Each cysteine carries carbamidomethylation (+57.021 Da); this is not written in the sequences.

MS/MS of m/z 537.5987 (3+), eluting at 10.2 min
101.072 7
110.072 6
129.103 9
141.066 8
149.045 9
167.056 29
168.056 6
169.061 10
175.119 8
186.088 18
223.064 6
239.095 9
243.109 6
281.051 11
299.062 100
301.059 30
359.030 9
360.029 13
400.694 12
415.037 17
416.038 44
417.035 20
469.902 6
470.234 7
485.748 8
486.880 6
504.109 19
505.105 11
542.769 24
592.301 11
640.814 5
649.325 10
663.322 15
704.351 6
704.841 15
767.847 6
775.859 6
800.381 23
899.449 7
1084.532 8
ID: ANQNVNAVHSHYTR [99%]
Modified residues: none
Elemental formula: C67H103N25O22
Bond coverage: 9 of 13
Precursor neutral mass: 1609.774 Da
Residues the ladder does not order: A1-N2, S10-T13
Fragment ions:
y1+: 175.119
y5+: 663.322
y6+: 800.381
y6++: 400.694
y7+: 899.449
y8++: 485.748
y9+: 1084.532
y9++: 542.769
y10++: 592.301
y11++: 649.325
b2+: 186.088
y11-NH3++: 640.814
y12-H2O++: 704.351
y12-NH3++: 704.841
b2-NH3+: 169.061
imm(Q): 101.072
imm(H): 110.072

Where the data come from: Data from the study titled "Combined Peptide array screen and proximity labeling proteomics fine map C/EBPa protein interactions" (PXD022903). The sample was prepared from Homo sapiens. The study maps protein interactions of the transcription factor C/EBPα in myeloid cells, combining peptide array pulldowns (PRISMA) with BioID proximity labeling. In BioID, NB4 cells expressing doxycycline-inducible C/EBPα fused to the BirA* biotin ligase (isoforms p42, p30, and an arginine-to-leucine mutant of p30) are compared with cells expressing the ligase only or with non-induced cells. Cleaved with trypsin. The method of fragmentation was HCD.